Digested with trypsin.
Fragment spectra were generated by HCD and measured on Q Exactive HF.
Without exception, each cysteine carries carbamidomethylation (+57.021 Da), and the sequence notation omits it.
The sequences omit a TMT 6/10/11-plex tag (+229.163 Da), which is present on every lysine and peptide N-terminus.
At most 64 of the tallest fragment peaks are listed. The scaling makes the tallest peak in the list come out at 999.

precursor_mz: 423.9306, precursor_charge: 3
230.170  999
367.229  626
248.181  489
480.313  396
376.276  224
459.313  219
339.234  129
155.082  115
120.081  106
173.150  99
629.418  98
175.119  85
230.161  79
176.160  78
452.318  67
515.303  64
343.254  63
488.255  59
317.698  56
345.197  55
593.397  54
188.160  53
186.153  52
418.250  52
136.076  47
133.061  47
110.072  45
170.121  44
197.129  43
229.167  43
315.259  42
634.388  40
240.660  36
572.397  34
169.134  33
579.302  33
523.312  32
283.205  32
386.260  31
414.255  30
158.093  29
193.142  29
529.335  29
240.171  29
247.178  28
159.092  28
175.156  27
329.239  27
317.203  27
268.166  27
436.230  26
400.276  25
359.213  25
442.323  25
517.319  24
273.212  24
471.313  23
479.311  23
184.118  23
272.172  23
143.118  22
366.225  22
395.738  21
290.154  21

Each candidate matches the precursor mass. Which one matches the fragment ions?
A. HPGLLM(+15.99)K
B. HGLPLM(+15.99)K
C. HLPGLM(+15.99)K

Candidate C: HLPGLM(+15.99)K. Tally of matched b and y ions: 6 for A, 6 for B and 9 for C.

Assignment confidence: confident
Fragment annotation: 110.072 = H immonium, 184.118 = b(1)²⁺, 230.170 = tag ion, 240.660 = b(2)²⁺, 268.166 = internal-LPG, 317.698 = b(4)²⁺, 339.234 = a(1), 367.229 = b(1), 376.276 = y(1), 395.738 = y(5)²⁺, 418.250 = parent-NH3³⁺, 452.318 = a(2), 459.313 = y(2)-CH4SO, 480.313 = b(2), 523.312 = y(2), 572.397 = y(3)-CH4SO, 629.418 = y(4)-CH4SO, 634.388 = b(4)